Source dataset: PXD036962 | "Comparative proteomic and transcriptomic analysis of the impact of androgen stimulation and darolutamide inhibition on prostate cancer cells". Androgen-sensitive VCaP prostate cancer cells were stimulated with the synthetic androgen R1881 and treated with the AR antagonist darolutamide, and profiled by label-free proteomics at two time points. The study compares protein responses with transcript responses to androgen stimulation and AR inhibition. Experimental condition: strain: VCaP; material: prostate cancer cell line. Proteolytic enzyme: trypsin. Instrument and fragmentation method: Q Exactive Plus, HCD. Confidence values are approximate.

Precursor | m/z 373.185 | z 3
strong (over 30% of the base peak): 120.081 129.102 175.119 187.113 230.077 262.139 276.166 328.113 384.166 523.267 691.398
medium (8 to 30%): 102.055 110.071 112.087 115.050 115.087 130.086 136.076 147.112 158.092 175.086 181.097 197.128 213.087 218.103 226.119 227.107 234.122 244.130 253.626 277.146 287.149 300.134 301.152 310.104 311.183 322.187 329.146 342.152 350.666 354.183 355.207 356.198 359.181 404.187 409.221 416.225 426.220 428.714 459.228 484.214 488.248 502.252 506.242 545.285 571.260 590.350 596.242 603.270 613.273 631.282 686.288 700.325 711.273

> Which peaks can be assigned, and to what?
175.119 is y(1) +R, 276.166 is y(2) +T, 187.113 is y(3)^2 +P, 488.248 is y(4) +D, 603.270 is y(5) +D, 700.325 is y(6) +P, 350.666 is y(6)^2, 428.714 is y(7)^2 +R, 502.252 is y(8)^2 +F, 158.092 is y(1)-17, 355.207 is y(3)-18, 342.152 is y(6)-17^2, 613.273 is b(5)-17, 234.122 is a(2), 328.113 is internal-PDD, 484.214 is internal-RPDD, 112.087 is Imm-R-17, 120.081 is Imm-F

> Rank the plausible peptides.
NFRPDDPTR
Posterior probability: 99%
Lower-ranked matches: none

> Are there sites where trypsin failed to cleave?
Zero missed sites.

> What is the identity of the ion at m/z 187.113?
m/z: 187.113 | Ion: y(3)^2 | Description: the last 3 residues (PTR), charge 2+

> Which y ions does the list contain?
y1, y2, y3, y4, y5, y6, y7 and y8.